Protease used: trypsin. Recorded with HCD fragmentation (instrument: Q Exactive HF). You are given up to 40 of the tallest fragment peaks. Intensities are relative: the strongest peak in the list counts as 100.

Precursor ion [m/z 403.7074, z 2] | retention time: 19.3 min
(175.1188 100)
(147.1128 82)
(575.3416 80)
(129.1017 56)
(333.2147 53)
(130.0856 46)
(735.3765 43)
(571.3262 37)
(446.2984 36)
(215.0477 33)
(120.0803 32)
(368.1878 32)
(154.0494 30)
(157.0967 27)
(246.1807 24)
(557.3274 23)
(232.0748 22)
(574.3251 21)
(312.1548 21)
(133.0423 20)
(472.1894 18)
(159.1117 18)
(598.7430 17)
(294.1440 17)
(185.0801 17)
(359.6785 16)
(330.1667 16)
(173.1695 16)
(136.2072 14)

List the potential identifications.
AC[Carbamidomethyl]ELSVK - 0.99

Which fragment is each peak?
129.1017 y1-H2O | 130.0856 y1-NH3 | 133.0423 Imm-C(cam) | 147.1128 y1 | 232.0748 b2 | 246.1807 y2 | 312.1548 internal ELS-H2O | 330.1667 internal ELS | 333.2147 y3 | 359.6785 y6-NH3^2+ | 368.1878 y6^2+ | 446.2984 y4 | 557.3274 y5-H2O | 575.3416 y5 | 735.3765 y6

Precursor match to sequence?
The error is -0.2 ppm, given a calculated m/z of 403.7075.

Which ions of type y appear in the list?
y1, y2, y3, y4, y5 and y6.